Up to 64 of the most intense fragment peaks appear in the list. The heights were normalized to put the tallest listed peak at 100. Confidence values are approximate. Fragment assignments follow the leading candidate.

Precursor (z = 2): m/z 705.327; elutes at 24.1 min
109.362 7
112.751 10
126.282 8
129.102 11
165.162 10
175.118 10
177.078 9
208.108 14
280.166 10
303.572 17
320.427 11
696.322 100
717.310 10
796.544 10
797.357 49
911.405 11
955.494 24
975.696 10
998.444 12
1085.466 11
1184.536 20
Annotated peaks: 175.118 = y1 | 797.357 = y6 | 911.405 = y7 | 998.444 = y8 | 1085.466 = y9 | 1184.536 = y10 | 208.108 = b2-H2O | 696.322 = prec-H2O 2+
First choice: QPVSSNPC[Propionamide]SYTR
Confidence: 0.99
Close rivals: none
Modified residues: propionamide on C8
Share of listed intensity explained: 60%
Bond coverage: 6 of 11
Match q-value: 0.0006
Source protein: Low-density lipoprotein receptor-related protein 2 (LRP2, F1N6H1)
Location: 1696-1707
Protein's organism: Bos taurus
Precursor neutral mass: 1408.639 Da

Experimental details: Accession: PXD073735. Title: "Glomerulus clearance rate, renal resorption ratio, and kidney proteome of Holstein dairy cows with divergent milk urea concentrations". Organism: Bos taurus. Conditions of this sample: strain: German Holstein; material: kidney cortex and medulla; medium: total mixed ration, 15% crude protein. The proteins were cleaved with trypsin. What were the spectra measured on? Q Exactive HF.